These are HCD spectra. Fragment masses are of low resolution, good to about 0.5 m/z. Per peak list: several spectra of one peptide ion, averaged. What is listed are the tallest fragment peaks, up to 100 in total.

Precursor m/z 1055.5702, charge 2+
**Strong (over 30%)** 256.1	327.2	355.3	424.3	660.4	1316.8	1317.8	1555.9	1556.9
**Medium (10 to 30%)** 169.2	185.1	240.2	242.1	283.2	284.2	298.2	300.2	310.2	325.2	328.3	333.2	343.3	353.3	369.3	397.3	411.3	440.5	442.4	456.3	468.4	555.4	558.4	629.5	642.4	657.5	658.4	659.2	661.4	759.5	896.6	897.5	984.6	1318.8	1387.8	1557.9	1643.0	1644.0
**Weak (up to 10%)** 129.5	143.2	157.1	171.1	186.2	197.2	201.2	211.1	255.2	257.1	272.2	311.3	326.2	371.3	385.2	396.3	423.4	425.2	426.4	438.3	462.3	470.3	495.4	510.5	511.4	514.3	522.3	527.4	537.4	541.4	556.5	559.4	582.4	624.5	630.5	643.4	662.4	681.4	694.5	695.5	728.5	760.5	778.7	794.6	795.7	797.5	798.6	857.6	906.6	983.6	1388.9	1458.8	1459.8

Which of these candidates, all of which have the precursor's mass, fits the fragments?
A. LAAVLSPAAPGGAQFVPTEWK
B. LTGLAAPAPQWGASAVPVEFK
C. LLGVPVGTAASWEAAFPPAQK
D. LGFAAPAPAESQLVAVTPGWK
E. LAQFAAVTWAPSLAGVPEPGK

A fits best. Count the b and y ions that match: 19 for A, 9 for B, 1 for C, 5 for D and 2 for E.

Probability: 0.99
Interpreted peaks:
660.4 y5
1316.8 y12
1317.8 y12 isotope
1555.9 y15
256.1 b3
1556.9 y15 isotope
327.2 a4
355.3 b4
185.1 b2
661.4 y5 isotope
659.2 y12++
1643.0 y16
333.2 y2
1644.0 y16 isotope
440.5 a5
759.5 y6
642.4 y5-H2O
555.4 b6
468.4 b5
1387.8 y13
537.4 b6-H2O
695.5 a8
906.6 y7
694.5 y13++
1388.9 y13 isotope
760.5 y6 isotope
462.3 y3
794.6 b9
527.4 a6
1458.8 y14
778.7 y15++
624.5 a7
1459.8 y14 isotope